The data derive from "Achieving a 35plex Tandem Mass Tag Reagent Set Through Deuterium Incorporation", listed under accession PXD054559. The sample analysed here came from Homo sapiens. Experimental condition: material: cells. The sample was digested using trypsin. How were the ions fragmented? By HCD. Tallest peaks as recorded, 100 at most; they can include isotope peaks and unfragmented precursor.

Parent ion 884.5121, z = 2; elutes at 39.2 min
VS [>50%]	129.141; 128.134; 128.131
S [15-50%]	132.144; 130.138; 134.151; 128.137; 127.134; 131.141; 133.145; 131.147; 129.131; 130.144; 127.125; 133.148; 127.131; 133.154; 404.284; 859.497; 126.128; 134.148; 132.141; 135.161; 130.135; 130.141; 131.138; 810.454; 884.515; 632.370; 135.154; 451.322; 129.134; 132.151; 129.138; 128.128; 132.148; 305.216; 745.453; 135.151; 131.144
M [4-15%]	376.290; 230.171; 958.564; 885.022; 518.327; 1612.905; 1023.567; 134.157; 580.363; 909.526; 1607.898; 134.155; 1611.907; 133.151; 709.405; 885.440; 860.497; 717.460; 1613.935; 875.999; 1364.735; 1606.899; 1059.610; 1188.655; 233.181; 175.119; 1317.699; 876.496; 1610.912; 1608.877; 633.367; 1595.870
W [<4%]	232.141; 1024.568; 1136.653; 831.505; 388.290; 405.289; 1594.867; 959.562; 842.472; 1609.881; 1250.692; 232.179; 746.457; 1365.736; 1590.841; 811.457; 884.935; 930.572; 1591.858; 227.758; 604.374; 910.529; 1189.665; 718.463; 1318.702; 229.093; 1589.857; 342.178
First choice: (tmtpro)-VNNLNVTEEK(tmtpro) (0.99)
Mods: a TMTpro tag on the N-terminus and a TMTpro tag on K10
Elemental formula: C64[13C]14H132N16[15N]4O25
Mass error: +4.1 ppm
Cleavages seen: 9 of 9
Source protein: Superoxide dismutase [Mn], mitochondrial (SOD2, P04179)
Location: 59-68
Residues the ladder does not order: none
Ion assignments: 129.141 is reporter ion; 128.134 is reporter ion; 128.131 is reporter ion; 132.144 is reporter ion; 130.138 is reporter ion; 134.151 is reporter ion; 128.137 is reporter ion; 127.134 is reporter ion; 131.141 is reporter ion; 133.145 is reporter ion; 131.147 is reporter ion; 129.131 is reporter ion; 130.144 is reporter ion; 127.125 is reporter ion; 133.148 is reporter ion; 127.131 is reporter ion; 133.154 is reporter ion; 404.284 is b1; 859.497 is b5; 126.128 is reporter ion; 134.148 is reporter ion; 132.141 is reporter ion; 135.161 is reporter ion; 130.135 is reporter ion; 130.141 is reporter ion; 131.138 is reporter ion; 810.454 is y4; 884.515 is p++; 632.370 is b3; 135.154 is reporter ion; 451.322 is y1; 129.134 is reporter ion; 132.151 is reporter ion; 129.138 is reporter ion; 128.128 is reporter ion; 132.148 is reporter ion; 305.216 is tag ion; 745.453 is b4; 135.151 is reporter ion; 131.144 is reporter ion; 376.290 is a1; 958.564 is b6; 885.022 is p++ iso1; 518.327 is b2; 1023.567 is y6; 134.157 is reporter ion; 580.363 is y2; 909.526 is y5; 134.155 is reporter ion; 133.151 is reporter ion; 709.405 is y3; 860.497 is b5 iso1; 717.460 is a4; 875.999 is p-NH3++; 1364.735 is y9; 1059.610 is b7; 1188.655 is b8; 1317.699 is b9; 876.496 is p-NH3++ iso1; 1024.568 is y6 iso1; 1136.653 is y7; 831.505 is a5; 405.289 is b1 iso1; 959.562 is b6 iso1; 842.472 is b5-NH3; 1250.692 is y8; 746.457 is b4 iso1; 1365.736 is y9 iso1; 811.457 is y4 iso1; 930.572 is a6; 604.374 is a3; 910.529 is y5 iso1; 1189.665 is b8 iso1; 718.463 is a4 iso1; 1318.702 is b9 iso1; 229.093 is internal-NN; 342.178 is internal-NNL